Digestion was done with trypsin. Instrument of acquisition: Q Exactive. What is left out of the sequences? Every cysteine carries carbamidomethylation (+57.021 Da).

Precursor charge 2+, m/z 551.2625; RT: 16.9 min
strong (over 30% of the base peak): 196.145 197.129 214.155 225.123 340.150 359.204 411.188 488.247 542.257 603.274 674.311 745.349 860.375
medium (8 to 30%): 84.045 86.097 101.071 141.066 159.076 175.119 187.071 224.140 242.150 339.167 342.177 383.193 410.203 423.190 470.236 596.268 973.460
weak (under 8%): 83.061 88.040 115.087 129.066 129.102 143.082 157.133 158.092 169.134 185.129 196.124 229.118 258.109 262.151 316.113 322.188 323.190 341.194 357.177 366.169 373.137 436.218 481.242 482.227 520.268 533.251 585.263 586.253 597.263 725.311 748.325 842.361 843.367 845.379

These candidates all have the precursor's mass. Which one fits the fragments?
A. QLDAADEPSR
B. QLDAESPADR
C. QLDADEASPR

A, namely QLDAADEPSR. Matched b and y ions per candidate: 11 for A, 7 for B and 8 for C.

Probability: 0.99
Fragment ions:
84.05	immonium E-H2O
86.10	immonium L/I
88.04	immonium D
101.07	a1
115.09	int(AA-CO)
143.08	int(AA)
158.09	y1-NH3
159.08	int(DA-CO)
175.12	y1
187.07	int(DA)
214.16	a2
224.14	b2-H2O
225.12	b2-NH3
229.12	int(LD)
242.15	b2
258.11	int(DAA)
262.15	y2
316.11	int(ADE)
339.17	b3-H2O
340.15	b3-NH3
341.19	y3-H2O
342.18	y3-NH3
357.18	b3
359.20	y3
373.14	int(DAAD)
410.20	b4-H2O
411.19	b4-NH3
470.24	y4-H2O
481.24	b5-H2O
482.23	b5-NH3
488.25	y4
542.26	p-H2O++
585.26	y5-H2O
586.25	y5-NH3
596.27	b6-H2O
603.27	y5
674.31	y6
725.31	b7-H2O
745.35	y7
842.36	y8-H2O
860.38	y8
973.46	y9